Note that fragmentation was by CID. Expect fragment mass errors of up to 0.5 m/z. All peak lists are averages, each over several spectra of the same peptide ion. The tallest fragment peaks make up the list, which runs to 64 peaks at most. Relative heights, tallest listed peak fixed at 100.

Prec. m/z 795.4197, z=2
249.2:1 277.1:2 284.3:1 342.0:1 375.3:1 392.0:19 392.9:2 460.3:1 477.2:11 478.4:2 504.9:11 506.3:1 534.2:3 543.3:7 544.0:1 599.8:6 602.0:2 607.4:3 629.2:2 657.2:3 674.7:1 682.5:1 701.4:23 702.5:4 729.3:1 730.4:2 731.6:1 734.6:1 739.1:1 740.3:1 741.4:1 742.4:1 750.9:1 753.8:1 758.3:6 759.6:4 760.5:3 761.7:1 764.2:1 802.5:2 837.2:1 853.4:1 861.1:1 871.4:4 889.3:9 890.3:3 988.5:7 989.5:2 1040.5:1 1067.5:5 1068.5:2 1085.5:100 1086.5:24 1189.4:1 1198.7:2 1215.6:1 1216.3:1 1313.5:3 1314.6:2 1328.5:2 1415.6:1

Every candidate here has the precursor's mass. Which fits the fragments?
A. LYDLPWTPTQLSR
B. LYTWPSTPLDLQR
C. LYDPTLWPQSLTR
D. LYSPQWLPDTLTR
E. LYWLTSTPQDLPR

Option A. b and y ions matched in the spectrum: 19 for A, 6 for B, 11 for C, 7 for D and 6 for E.

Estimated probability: 99%
Annotation:
392.0,b3
392.9,b3 M+1
477.2,a4
504.9,b4
534.2,y9-H2O++
543.3,y9++
599.8,y10++
657.2,y11++
701.4,y6
702.5,y6 M+1
871.4,b7-H2O
889.3,b7
890.3,b7 M+1
988.5,y8
989.5,y8 M+1
1067.5,y9-H2O
1085.5,y9
1086.5,y9 M+1
1313.5,y11
1314.6,y11 M+1